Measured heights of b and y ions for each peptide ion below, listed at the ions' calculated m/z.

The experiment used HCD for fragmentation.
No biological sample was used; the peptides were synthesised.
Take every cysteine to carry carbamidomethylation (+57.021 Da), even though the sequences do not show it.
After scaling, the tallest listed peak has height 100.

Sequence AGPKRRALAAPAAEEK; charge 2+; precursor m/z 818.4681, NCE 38
-----
(147.113;49.0) "y1"
(276.155;55.4) "y2"
(405.198;19.0) "y3"
(461.291;17.6) "b9^2"
(476.235;37.0) "y4"
(496.809;18.9) "b10^2"
(510.315;18.5) "b5"
(545.336;11.5) "b11^2"
(547.272;9.7) "y5"
(580.854;24.4) "b12^2"
(616.373;32.7) "b13^2"
(641.865;10.3) "y12^2"
(644.325;81.6) "y6"
(666.416;11.4) "b6"
(680.894;100.0) "b14^2"
(715.362;17.1) "y7"
(745.415;77.4) "b15^2"
(921.574;12.1) "b9"
(992.611;14.0) "b10"
(1126.621;11.0) "y11"
-----

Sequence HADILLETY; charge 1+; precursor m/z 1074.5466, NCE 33
-----
(182.081;1.7) "y1"
(209.103;45.0) "b2"
(283.129;3.1) "y2"
(324.130;91.5) "b3"
(437.214;100.0) "b4"
(550.298;86.3) "b5"
(663.382;31.0) "b6"
(792.425;18.7) "b7"
(893.473;4.9) "b8"
-----

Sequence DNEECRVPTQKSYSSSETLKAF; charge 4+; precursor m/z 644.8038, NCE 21
-----
(166.086;22.5) "y1"
(230.077;52.4) "b2"
(237.123;13.3) "y2"
(290.179;20.2) "y5^2"
(354.700;6.7) "y6^2"
(359.120;20.9) "b3"
(365.218;19.1) "y3"
(398.216;21.2) "y7^2"
(402.651;25.4) "b6^2"
(441.732;6.4) "y8^2"
(452.185;39.6) "b7^2"
(478.302;33.7) "y4"
(485.248;2.5) "y9^2"
(488.162;10.7) "b4"
(551.235;3.1) "b9^2"
(558.618;28.9) "y15^3"
(579.350;85.4) "y5"
(594.597;5.6) "b15^3"
(623.607;4.8) "b16^3"
(643.674;8.9) "y17^3"
(666.622;16.2) "b17^3"
(679.312;2.5) "b11^2"
(697.018;37.2) "y18^3"
(700.304;9.9) "b18^3"
(708.393;36.7) "y6"
(738.372;4.8) "y13^2"
(740.032;71.3) "y19^3"
(780.697;3.3) "b20^3"
(783.046;100.0) "y20^3"
(788.896;9.3) "y14^2"
(795.425;13.9) "y7"
(804.360;18.8) "b13^2"
(804.376;18.8) "b21^3"
(837.423;95.8) "y15^2"
(847.876;12.0) "b14^2"
(886.957;4.5) "y16^2"
(891.392;17.9) "b15^2"
(903.362;16.9) "b7"
(934.908;11.7) "b16^2"
(999.429;10.7) "b17^2"
(1106.495;4.7) "b19^2"
-----